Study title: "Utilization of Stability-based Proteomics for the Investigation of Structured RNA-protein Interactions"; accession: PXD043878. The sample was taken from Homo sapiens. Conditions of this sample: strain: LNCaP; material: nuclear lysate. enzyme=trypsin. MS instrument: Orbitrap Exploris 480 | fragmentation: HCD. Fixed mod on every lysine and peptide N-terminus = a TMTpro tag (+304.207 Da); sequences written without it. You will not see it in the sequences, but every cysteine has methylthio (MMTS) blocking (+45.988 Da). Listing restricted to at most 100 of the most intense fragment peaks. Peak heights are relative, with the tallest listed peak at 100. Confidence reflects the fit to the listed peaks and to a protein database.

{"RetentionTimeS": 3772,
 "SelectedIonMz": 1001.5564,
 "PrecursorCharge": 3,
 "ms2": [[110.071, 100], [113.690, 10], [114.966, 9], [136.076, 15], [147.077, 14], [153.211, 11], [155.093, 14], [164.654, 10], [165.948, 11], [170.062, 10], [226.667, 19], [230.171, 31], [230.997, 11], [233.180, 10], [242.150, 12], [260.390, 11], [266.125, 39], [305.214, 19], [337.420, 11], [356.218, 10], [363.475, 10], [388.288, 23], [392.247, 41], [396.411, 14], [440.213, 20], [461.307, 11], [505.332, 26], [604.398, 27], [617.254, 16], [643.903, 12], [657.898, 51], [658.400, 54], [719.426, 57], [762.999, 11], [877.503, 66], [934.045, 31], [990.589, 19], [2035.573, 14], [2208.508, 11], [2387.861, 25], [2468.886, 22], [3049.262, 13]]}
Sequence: SIVDYKPNLDLLEQQHQLIQ
Probability correct: 0.90
Modifications: only the fixed ones | Formula: C123[13C]14H222N30[15N]4O40 | Theoretical neutral mass: 3001.6734 Da | Precursor mass error: -8.7 ppm | Intensity explained: 63% | Cleavages seen: 9 of 19 | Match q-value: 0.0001 | From protein: Alpha-actinin-4 (ACTN4, O43707) | Protein's organism: Homo sapiens | Neutral mass: 3001.647 Da | Cleavage: one end was not made by the enzyme | Residues the ladder does not order: Y5-K6, P7-D10, E13-I19
Matched peaks:
  147.077 y1+
  392.247 b1+
  505.332 b2+
  604.398 b3+
  719.426 b4+
  657.898 b6++
  877.503 b10++
  934.045 b11++
  990.589 b12++
  242.150 y2-H2O+
  356.218 y3-NH3+
  266.125 int QH
  440.213 int PNLD
  110.071 immonium H
  136.076 immonium Y
  305.214 whole tag
  658.400 b6++ isotope